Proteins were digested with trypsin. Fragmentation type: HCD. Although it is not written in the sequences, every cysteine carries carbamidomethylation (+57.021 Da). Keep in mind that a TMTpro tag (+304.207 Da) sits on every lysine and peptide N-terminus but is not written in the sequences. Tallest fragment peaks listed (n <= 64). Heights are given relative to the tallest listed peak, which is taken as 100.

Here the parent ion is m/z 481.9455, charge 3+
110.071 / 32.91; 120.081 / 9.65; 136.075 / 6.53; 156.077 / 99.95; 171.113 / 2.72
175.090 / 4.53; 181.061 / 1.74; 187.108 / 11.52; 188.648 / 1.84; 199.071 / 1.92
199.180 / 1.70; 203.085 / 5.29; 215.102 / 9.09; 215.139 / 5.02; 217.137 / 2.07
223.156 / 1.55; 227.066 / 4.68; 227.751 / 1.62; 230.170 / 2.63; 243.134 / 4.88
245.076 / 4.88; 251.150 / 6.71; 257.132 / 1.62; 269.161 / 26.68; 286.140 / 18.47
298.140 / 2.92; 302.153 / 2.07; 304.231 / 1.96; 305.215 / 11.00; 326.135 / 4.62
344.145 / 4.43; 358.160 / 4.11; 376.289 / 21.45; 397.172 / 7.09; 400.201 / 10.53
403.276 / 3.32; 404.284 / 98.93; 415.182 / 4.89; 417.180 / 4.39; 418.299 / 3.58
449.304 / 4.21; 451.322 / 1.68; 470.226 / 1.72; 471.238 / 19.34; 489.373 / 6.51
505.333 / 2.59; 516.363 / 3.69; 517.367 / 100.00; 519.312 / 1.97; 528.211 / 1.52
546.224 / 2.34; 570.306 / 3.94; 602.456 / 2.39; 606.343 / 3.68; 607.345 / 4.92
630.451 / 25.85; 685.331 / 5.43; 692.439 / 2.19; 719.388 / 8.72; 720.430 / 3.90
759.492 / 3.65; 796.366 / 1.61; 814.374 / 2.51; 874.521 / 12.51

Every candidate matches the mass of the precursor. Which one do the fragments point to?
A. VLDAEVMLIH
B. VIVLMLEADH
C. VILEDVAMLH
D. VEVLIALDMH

Select C (VILEDVAMLH).

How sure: 0.99
Annotation: 517.367 b(2) | 156.077 y(1) | 404.284 b(1) | 110.071 H immonium | 269.161 y(2) | 630.451 b(3) | 376.289 a(1) | 471.238 y(4) | 286.140 internal DVA | 874.521 b(5) | 187.108 internal DV-CO | 305.215 tag ion | 400.201 y(3) | 215.102 internal DV | 251.150 y(2)-H2O | 489.373 a(2) | 685.331 y(6) | 203.085 internal AM | 215.139 internal LE-CO | 415.182 internal EDVA | 243.134 internal LE | 245.076 internal ED | 227.066 internal ED-H2O | 326.135 internal EDV-H2O | 175.090 internal AM-CO | 344.145 internal EDV | 417.180 internal DVAM | 358.160 internal LED | 570.306 y(5) | 759.492 b(4) | 171.113 internal VA | 814.374 y(7) | 602.456 a(3) | 302.153 internal VAM | 796.366 y(7)-H2O